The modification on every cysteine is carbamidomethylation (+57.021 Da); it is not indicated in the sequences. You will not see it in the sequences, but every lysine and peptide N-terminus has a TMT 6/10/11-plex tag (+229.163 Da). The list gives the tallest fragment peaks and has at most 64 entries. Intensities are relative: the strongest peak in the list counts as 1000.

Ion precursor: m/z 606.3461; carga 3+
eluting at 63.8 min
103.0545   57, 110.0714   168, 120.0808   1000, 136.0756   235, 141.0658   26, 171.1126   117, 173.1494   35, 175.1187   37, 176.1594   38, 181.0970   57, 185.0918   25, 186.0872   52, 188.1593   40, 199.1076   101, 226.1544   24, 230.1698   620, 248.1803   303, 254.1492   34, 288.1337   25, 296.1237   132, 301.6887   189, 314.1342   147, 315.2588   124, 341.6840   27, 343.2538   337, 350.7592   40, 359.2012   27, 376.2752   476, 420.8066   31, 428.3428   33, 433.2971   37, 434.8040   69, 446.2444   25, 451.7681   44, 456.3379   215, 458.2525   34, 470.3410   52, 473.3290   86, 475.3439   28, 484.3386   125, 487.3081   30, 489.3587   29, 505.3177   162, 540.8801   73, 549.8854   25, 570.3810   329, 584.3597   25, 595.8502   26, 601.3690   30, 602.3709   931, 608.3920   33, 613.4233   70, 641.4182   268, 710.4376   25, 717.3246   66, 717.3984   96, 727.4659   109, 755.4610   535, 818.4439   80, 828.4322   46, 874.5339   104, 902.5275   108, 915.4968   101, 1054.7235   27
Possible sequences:
#1 LINANFPTDPEK [high, 99%]
Mods: only the fixed ones
Calculated monoisotopic mass: 1816.0136 Da
Residues whose order the peaks leave open: none
Fragment annotation: 376.28 -> y1, 505.32 -> y2, 602.37 -> y3, 301.69 -> y3++, 717.40 -> y4, 359.20 -> y4++, 818.44 -> y5, 915.50 -> y6, 458.25 -> y6++, 343.25 -> b1, 456.34 -> b2, 570.38 -> b3, 641.42 -> b4, 755.46 -> b5, 902.53 -> b6, 487.31 -> y2-H2O, 584.36 -> y3-H2O, 315.26 -> a1, 428.34 -> a2, 613.42 -> a4, 727.47 -> a5, 874.53 -> a6, 171.11 -> internal PT-CO, 181.10 -> internal PT-H2O, 186.09 -> internal NA, 199.11 -> internal PT, 296.12 -> internal PTD-H2O, 314.13 -> internal PTD, 120.08 -> immonium F, 230.17 -> whole tag

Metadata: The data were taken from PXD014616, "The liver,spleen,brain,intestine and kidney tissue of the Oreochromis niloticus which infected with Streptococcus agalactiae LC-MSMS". The sample originates from Oreochromis niloticus niloticus. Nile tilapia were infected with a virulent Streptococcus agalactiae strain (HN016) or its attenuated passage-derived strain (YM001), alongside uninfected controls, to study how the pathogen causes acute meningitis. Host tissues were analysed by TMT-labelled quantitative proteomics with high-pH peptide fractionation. Proteolysis was carried out with trypsin. Instrument = Q Exactive; fragmentation = HCD.